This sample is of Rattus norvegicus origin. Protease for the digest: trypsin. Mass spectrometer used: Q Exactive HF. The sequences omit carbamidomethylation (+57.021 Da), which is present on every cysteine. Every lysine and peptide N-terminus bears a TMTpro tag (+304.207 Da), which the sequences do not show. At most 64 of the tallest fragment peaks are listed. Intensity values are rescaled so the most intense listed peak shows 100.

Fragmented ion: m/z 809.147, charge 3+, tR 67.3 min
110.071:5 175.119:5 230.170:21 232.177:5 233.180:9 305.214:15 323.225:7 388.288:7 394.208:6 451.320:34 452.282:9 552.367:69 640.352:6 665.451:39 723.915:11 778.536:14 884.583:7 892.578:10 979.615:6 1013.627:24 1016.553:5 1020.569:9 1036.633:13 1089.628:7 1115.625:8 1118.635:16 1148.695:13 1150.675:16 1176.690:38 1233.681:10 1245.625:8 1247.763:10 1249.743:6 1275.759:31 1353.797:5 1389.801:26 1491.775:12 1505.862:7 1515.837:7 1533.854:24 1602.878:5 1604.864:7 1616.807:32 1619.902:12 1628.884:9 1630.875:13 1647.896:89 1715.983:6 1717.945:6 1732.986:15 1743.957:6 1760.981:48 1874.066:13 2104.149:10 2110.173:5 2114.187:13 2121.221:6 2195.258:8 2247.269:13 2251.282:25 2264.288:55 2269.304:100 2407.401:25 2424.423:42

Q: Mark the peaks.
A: {"451.320": "y1", "552.367": "y2", "665.451": "y3", "778.536": "y4", "892.578": "y5", "979.615": "y6", "1036.633": "y7", "1150.675": "y8", "1249.743": "y9", "452.282": "b1", "884.583": "b2", "1013.627": "b3", "1176.690": "b4", "1275.759": "b5", "1389.801": "b6", "723.915": "b7++", "1533.854": "b8", "1647.896": "b9", "1760.981": "b10", "1874.066": "b11", "1515.837": "b8-H2O", "1630.875": "b9-NH3", "1743.957": "b10-NH3", "1148.695": "a4", "1247.763": "a5", "1505.862": "a8", "1619.902": "a9", "1732.986": "a10", "305.214": "cleaved tag"}

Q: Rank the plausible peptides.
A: FKEYVNGSNLITK (0.99)

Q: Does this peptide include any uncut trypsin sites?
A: Uncut after K2; total 1.

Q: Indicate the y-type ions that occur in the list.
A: y1, y2, y3, y4, y5, y6, y7, y8 and y9.

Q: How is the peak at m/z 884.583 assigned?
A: For m/z 884.583, the assignment is b2: the first 2 residues (FK), charge 1+.